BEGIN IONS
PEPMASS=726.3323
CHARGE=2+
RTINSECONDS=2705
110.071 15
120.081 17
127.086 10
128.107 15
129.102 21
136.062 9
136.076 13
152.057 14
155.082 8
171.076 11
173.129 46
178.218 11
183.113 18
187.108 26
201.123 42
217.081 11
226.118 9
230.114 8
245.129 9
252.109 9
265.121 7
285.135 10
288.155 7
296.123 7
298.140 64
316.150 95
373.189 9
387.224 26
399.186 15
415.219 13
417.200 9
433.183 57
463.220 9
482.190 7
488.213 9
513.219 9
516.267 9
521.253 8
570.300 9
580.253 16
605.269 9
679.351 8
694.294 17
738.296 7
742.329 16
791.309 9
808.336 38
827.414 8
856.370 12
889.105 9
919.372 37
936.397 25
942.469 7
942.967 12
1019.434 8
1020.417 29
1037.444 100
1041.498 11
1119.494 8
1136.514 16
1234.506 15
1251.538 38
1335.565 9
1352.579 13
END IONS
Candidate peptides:
1. VTDVTQNNFHNY (confidence 99%)
Modified residues: none | Formula: C63H90N18O22 | Calculated monoisotopic mass: 1450.6477 Da | Precursor error: +1.6 ppm | Share of listed intensity explained: 73% | Backbone bonds with an ion: 10 of 11 | From protein: Inter-alpha-trypsin inhibitor heavy chain H2 (ITIH2, P19823) | Neutral mass: 1450.650 Da
Ion assignments: 296.123 -> y2+, 433.183 -> y3+, 580.253 -> y4+, 694.294 -> y5+, 808.336 -> y6+, 936.397 -> y7+, 1037.444 -> y8+, 1136.514 -> y9+, 1251.538 -> y10+, 1352.579 -> y11+, 201.123 -> b2+, 316.150 -> b3+, 415.219 -> b4+, 516.267 -> b5+, 791.309 -> y6-NH3+, 919.372 -> y7-NH3+, 1019.434 -> y8-H2O+, 1020.417 -> y8-NH3+, 1119.494 -> y9-NH3+, 1234.506 -> y10-NH3+, 1335.565 -> y11-NH3+, 183.113 -> b2-H2O+, 298.140 -> b3-H2O+, 173.129 -> a2+, 288.155 -> a3+, 387.224 -> a4+, 217.081 -> int(TD), 230.114 -> int(TQ), 252.109 -> int(HN), 285.135 -> int(FH), 417.200 -> int(TDVT), 513.219 -> int(NNFH), 110.071 -> imm(H), 120.081 -> imm(F), 136.076 -> imm(Y)

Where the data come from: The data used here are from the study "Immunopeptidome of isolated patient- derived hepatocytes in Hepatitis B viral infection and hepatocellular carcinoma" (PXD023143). Biological source: Homo sapiens. The study maps HLA class I peptides presented by primary hepatocytes isolated from liver tissue of patients with HBV infection and/or hepatocellular carcinoma, to find HBV-derived and tumour-associated antigen peptides for immunotherapy. Hepatocytes from tumour-free and tumour tissues were isolated without perfusion, HLA-I complexes were immunoprecipitated, and the eluted peptides were identified by LC-MS/MS. Experimental condition: extract: HLA-I bound peptides (immunoprecipitation). Enzyme field: none; sample not digested. MS2 spectra: HCD, acquired on Orbitrap Fusion Lumos.